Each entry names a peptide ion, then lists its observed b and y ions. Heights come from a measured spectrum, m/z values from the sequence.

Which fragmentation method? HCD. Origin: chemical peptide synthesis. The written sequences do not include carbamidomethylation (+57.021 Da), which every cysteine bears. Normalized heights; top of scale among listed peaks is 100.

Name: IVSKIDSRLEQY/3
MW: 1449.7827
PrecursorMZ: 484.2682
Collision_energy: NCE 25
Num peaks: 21
182.081 40 y1
213.160 29 b2
300.192 2 b3
310.140 3 y2
328.703 1 b6++
428.287 3 b4
439.182 1 y3
450.269 3 b8++
506.811 2 b9++
541.371 2 b5
571.332 27 b10++
576.306 5 y9++
619.822 100 y10++
635.362 73 b11++
656.398 4 b6
669.357 60 y11++
795.400 4 y6
899.531 1 b8
910.427 6 y7
1023.511 9 y8
1141.658 1 b10

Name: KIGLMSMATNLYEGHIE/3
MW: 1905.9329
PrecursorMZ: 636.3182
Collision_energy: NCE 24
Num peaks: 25
148.060 100 y1
242.186 2 b2
261.145 61 y2
374.169 11 y6++
412.292 3 b4
416.725 6 b8++
430.711 4 y7++
455.225 16 y4
467.248 3 b9++
487.733 5 y8++
524.270 11 b10++
538.256 4 y9++
580.812 17 b11++
584.267 36 y5
747.331 66 y6
748.331 20 y13++
761.405 12 b7
823.905 85 b15++
832.442 21 b8
860.415 15 y7
880.447 55 b16++
933.490 8 b9
974.458 8 y8
1047.533 19 b10
1160.617 7 b11

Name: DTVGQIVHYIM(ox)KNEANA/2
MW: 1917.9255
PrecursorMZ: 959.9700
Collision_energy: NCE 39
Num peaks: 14
204.098 21 y2
217.082 100 b2
275.135 8 y3
316.150 38 b3
373.172 46 b4
501.230 60 b5
614.314 48 b6
646.315 18 y6
713.383 16 b7
850.442 51 b8
906.435 7 y8
1013.505 48 b9
1126.589 30 b10
1273.625 7 b11

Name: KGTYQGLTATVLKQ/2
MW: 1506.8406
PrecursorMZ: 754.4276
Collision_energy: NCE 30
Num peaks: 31
147.076 32 y1
186.124 4 b2
275.171 100 y2
287.171 2 b3
388.255 32 y3
425.227 3 b8++
450.235 6 b4
460.745 2 b9++
487.324 6 y4
511.269 11 b10++
560.803 2 b11++
578.293 8 b5
588.372 5 y5
617.346 3 b12++
635.315 3 b6
659.409 4 y6
681.393 4 b13++
748.399 19 b7
760.456 7 y7
849.446 12 b8
873.540 2 y8
920.484 18 b9
930.562 11 y9
1021.531 31 b10
1058.620 5 y10
1120.600 66 b11
1221.684 3 y11
1233.684 82 b12
1322.731 2 y12
1361.779 6 b13
1379.753 5 y13

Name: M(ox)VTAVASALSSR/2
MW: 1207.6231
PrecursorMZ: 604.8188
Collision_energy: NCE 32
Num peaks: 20
175.119 5 y1
247.111 48 b2
262.151 2 y2
346.190 1 y7++
348.159 22 b3
349.183 6 y3
395.725 1 y8++
419.196 15 b4
462.267 6 y4
518.264 5 b5
533.304 9 y5
589.301 1 b6
620.336 29 y6
676.333 1 b7
691.373 76 y7
747.371 1 b8
790.442 43 y8
861.479 48 y9
962.527 100 y10
1061.595 5 y11

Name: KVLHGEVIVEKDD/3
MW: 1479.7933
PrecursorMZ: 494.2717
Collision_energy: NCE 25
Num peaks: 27
134.045 2 y1
239.660 6 b4++
249.072 12 y2
268.171 2 b5++
303.142 12 y5++
332.692 26 b6++
377.167 19 y3
382.227 52 b7++
409.219 3 y7++
438.769 41 b8++
478.314 9 b4
506.209 42 y4
535.335 1 b5
552.824 3 b10++
570.780 8 y10++
605.278 100 y5
627.322 13 y11++
664.378 20 b6
674.385 2 b12++
676.856 19 y12++
718.362 49 y6
763.446 49 b7
817.430 12 y7
876.530 15 b8
975.599 4 b9
1003.494 5 y9
1104.641 3 b10

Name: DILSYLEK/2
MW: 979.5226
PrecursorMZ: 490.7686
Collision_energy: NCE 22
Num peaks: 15
147.113 1 y1
229.118 42 b2
276.155 2 y2
342.202 5 b3
376.713 6 y6++
389.239 2 y3
429.234 1 b4
433.255 1 y7++
552.303 4 y4
592.298 1 b5
639.335 31 y5
705.382 1 b6
752.419 100 y6
834.424 1 b7
865.503 1 y7

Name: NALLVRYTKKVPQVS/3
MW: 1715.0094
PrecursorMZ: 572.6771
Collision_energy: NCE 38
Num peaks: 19
106.050 35 y1
186.087 87 b2
205.118 33 y2
299.171 44 b3
333.177 7 y3
430.230 100 y4
529.298 11 y5
594.367 5 b10++
603.354 6 y10++
643.901 14 b11++
652.888 17 y11++
667.425 4 b6
709.430 35 y12++
756.456 6 b13++
765.972 27 y13++
801.490 7 y14++
1059.631 6 b9
1187.726 3 b10
1286.794 3 b11

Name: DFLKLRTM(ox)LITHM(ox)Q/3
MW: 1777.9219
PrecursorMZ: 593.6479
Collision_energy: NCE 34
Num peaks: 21
147.076 54 y1
263.103 100 b2
294.112 71 y2
376.187 10 b3
387.237 8 b6++
431.171 14 y3
511.279 7 b8++
532.218 20 y4
567.821 12 b9++
581.789 9 y9++
617.366 4 b5
624.363 10 b10++
638.331 54 y10++
645.302 7 y5
674.886 23 b11++
702.379 70 y11++
743.416 32 b12++
758.387 4 y6
758.921 50 y12++
1247.718 4 b10
1348.766 6 b11

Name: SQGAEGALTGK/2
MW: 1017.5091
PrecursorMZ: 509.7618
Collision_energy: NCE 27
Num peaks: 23
147.113 1 y1
204.134 5 y2
216.098 55 b2
273.119 10 b3
305.182 9 y3
338.187 1 y7++
344.156 4 b4
373.706 1 y8++
402.217 1 y9++
418.266 5 y4
466.246 4 y10++
473.199 2 b5
489.303 2 y5
530.221 1 b6
546.325 17 y6
601.258 1 b7
675.367 17 y7
714.342 1 b8
746.404 9 y8
803.426 100 y9
815.389 1 b9
872.411 1 b10
931.484 1 y10